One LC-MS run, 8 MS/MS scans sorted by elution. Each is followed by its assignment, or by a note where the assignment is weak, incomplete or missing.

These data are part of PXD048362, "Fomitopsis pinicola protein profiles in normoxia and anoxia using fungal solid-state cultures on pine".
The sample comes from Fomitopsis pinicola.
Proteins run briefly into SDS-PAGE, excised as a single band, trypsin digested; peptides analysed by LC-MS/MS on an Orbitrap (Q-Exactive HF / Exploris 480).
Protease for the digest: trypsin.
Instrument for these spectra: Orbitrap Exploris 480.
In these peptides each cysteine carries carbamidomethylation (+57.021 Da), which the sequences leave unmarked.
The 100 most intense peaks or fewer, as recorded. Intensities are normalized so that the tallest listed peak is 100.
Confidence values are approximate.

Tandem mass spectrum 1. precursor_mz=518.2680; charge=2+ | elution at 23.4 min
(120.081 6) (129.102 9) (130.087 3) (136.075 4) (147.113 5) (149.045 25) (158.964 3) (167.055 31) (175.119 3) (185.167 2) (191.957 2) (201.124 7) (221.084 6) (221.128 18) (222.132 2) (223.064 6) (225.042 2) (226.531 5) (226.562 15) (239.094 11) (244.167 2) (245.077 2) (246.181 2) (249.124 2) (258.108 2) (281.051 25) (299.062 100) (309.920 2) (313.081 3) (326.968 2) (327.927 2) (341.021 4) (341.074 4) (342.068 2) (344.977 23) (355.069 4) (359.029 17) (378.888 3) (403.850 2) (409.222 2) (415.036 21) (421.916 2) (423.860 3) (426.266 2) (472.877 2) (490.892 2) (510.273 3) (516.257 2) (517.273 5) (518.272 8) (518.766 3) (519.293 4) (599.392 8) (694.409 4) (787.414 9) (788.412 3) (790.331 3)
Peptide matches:
#1 TFSALHTMK [0.35]
Fragment annotation: 147.113 y1 | 516.257 y4 | 787.414 y7 | 249.124 b2 | 129.102 y1-H2O | 130.087 y1-NH3 | 221.128 a2 | 518.272 p²⁺ | 120.081 imm(F) | 222.132 a2 isotope | 788.412 y7 isotope

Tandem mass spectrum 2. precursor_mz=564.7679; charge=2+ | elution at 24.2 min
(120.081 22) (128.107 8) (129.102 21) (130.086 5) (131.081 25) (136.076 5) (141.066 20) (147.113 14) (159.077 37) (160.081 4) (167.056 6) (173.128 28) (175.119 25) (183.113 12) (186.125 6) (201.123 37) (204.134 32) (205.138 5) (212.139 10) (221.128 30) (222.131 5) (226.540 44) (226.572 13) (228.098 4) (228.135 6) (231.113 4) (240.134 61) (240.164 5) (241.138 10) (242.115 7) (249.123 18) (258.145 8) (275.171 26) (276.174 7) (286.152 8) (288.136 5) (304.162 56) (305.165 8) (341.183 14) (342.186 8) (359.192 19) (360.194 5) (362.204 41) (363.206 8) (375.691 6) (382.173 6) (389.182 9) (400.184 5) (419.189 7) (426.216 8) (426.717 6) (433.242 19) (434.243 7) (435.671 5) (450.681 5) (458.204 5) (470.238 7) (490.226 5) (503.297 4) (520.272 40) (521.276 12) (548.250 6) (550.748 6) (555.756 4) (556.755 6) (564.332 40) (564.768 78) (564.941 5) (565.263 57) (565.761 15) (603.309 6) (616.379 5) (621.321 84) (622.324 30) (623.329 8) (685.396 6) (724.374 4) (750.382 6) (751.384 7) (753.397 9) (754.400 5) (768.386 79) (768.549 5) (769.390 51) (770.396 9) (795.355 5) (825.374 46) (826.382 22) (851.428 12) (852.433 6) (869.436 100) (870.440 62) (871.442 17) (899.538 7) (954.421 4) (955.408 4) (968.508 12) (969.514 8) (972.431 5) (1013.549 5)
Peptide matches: no reliable match

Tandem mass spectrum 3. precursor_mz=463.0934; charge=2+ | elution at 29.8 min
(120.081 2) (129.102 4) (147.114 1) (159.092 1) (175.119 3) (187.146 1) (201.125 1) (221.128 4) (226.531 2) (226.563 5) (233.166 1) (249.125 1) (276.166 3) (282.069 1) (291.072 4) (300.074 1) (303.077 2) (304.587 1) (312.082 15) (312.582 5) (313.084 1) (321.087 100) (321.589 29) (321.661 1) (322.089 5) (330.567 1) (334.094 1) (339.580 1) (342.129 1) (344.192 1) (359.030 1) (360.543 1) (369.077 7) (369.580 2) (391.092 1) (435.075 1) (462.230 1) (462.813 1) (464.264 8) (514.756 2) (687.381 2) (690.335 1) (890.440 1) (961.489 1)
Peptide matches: no peptide assigned

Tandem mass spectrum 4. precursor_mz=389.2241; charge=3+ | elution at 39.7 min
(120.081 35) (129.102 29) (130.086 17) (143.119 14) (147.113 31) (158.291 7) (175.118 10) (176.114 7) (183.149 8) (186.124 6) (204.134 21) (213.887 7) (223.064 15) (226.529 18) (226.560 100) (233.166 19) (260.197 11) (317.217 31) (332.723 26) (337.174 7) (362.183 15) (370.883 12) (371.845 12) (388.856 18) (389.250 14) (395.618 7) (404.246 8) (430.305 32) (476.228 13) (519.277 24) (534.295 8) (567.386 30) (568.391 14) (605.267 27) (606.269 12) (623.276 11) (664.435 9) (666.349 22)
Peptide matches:
#1 EIHNEILGLK [0.95]
Source protein: Enhancer of mRNA-decapping protein 4 WD40 repeat region domain-containing protein (FOMPIDRAFT_1026825, S8ESN7)
Position in protein: 1101-1110
Order not shown by the fragments: E1-E5
Fragment annotation: 147.113 y1 | 260.197 y2 | 317.217 y3 | 430.305 y4 | 623.276 b5 | 129.102 y1-H2O | 130.086 y1-NH3 | 362.183 b3-H2O | 476.228 b4-H2O | 605.267 b5-H2O | 606.269 b5-H2O isotope

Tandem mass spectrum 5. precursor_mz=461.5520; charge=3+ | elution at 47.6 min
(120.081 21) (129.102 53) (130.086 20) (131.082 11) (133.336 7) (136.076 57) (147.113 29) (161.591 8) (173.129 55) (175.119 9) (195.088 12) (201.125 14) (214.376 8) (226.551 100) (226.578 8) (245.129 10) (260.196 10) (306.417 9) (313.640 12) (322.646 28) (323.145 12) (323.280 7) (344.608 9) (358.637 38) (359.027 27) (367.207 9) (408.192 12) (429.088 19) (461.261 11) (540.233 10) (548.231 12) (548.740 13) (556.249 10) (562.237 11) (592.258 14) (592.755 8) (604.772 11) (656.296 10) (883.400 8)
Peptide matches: no peptide assigned

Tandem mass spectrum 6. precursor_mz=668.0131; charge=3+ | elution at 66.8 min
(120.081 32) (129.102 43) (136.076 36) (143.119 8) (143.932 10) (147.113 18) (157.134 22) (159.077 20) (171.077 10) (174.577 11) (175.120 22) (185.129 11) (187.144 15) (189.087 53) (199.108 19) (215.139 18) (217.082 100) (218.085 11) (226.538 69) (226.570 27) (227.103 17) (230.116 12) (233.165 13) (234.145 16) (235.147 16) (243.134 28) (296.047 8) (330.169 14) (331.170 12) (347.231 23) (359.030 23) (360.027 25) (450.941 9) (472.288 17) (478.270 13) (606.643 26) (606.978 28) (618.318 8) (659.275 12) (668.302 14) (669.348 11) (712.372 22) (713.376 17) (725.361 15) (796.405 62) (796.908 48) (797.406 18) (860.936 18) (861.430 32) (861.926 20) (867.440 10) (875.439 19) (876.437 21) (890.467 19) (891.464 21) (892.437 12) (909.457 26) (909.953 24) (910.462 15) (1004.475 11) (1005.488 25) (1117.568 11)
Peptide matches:
#1 ALPEGEEFADDRVIATLR [0.90]
Order not shown by the fragments: A1-L2, G5-D10, D11-L17
Fragment annotation: 175.120 y1 | 472.288 y8²⁺ | 796.405 y14²⁺ | 860.936 y15²⁺ | 909.457 y16²⁺ | 606.643 y16³⁺ | 185.129 b2 | 157.134 a2 | 120.081 imm(F) | 606.978 y16³⁺ isotope | 796.908 y14²⁺ isotope | 797.406 y14²⁺ 2nd isotope | 909.953 y16²⁺ isotope | 910.462 y16²⁺ 2nd isotope

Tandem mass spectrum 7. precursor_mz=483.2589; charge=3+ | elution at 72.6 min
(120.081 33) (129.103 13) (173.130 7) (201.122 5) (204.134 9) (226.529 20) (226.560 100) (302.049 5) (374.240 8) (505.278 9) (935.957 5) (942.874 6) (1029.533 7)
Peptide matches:
#1 DIKPDNFLMGIGK [0.90]
Order not shown by the fragments: D1-L8, G10-I11, G12-K13
Fragment annotation: 204.134 y2 | 374.240 y4 | 505.278 y5 | 129.103 y1-H2O | 201.122 a2 | 120.081 imm(F)

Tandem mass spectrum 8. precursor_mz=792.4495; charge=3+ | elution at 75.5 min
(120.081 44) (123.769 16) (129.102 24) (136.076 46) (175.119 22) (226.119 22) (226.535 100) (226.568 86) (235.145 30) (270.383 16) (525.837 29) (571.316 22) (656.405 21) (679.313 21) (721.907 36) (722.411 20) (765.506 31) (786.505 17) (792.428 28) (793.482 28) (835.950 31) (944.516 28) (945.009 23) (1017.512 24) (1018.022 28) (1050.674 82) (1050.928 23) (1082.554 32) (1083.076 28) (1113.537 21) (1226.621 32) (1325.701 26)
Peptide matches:
#1 VYGPDTHITEIVPLALGVAGKPK [0.60]
Fragment annotation: 656.405 y7 | 1050.674 y11 | 525.837 y11²⁺ | 1113.537 b10 | 1226.621 b11 | 1325.701 b12 | 129.102 y1-H2O | 235.145 a2 | 136.076 imm(Y)